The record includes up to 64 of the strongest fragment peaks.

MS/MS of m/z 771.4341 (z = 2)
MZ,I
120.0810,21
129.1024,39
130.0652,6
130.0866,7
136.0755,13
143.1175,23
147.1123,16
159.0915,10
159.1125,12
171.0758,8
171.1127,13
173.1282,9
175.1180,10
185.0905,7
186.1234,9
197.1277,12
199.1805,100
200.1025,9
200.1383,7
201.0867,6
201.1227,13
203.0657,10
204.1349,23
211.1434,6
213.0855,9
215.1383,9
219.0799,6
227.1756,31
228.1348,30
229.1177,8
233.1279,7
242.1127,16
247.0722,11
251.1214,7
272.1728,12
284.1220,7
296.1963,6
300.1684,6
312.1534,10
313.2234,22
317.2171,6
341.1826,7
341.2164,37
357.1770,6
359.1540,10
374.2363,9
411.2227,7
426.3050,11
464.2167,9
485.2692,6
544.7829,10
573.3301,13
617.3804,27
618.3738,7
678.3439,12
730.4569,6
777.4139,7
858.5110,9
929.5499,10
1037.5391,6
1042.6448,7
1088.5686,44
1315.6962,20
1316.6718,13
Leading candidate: LIGGLPDVVTIMEGK
Confidence: 0.99
Modified residues: none; Molecular formula: C69H120N16O21S; Bonds covered: 8 of 14; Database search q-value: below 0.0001; Protein match: Myomesin-2 (MYOM2, P54296); Position in protein: 1346-1360; Precursor neutral mass: 1540.854 Da; Residues the ladder does not order: P6-V8, T10-I11, M12-E13
Fragment matches: 129.1024: y1-H2O, 130.0866: y1-NH3, 147.1123: y1, 186.1234: y2-H2O, 199.1805: a2, 204.1349: y2, 227.1756: b2, 228.1348: int IGG, 312.1534: int PDV, 313.2234: a4, 341.2164: b4, 411.2227: int PDVV, 464.2167: y4, 544.7829: y10²⁺, 678.3439: y6, 777.4139: y7, 1088.5686: y10, 1315.6962: y13

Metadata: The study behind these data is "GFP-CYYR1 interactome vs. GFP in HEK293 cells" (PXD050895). Material from Homo sapiens was analysed. Experimental condition: strain: HEK293; material: cell lysate; extract: GFP-Trap affinity pull-down. Enzyme: trypsin. Peptides were fragmented with HCD and the spectra were recorded on Q Exactive HF-X.